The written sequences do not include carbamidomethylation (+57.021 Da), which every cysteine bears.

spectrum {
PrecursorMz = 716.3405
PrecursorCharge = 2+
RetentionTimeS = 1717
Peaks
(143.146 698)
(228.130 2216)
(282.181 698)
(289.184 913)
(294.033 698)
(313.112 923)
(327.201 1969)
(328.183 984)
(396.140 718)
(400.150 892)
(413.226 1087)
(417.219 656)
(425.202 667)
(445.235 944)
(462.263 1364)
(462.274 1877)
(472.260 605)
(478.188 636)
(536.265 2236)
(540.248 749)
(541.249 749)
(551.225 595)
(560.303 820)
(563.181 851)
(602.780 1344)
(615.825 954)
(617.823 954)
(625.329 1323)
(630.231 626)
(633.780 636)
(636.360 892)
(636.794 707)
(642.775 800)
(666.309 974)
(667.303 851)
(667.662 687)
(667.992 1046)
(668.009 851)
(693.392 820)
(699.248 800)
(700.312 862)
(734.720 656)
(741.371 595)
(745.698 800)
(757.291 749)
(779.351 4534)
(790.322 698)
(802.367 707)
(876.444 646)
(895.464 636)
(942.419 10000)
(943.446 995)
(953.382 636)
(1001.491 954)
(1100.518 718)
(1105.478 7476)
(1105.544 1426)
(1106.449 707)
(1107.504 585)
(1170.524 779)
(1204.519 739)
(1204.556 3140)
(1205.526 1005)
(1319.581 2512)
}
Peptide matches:
#1 INVYYNESSSQK	fairly confident, 90%
PTMs: none | Chemical formula: C62H94N16O23 | Monoisotopic mass: 1430.6678 Da | Error: -0.9 ppm | Intensity explained: 42% | Backbone bonds with an ion: 5 of 11 | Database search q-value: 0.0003 | From protein: Tubulin beta-6 chain (TUBB6, Q9BUF5) | Residues: 47-58 | Order taken from the database: I1-N2, N6-E7, S8-K12
Fragment assignments: {"228.130": "b2", "327.201": "b3", "472.260": "b4-H2O", "536.265": "y5", "540.248": "internal-NVYY", "602.780": "y10^2", "779.351": "y7", "942.419": "y8", "1105.478": "y9", "1204.556": "y10"}

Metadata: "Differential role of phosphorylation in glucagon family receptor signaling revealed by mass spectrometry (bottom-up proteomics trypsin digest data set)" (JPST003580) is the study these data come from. Organism of origin: Homo sapiens. Conditions of this sample: strain: FreeStyle 293-F; material: cells; treatment: vehicle (DMSO); time: 10 min. Enzymatic digestion was performed using trypsin.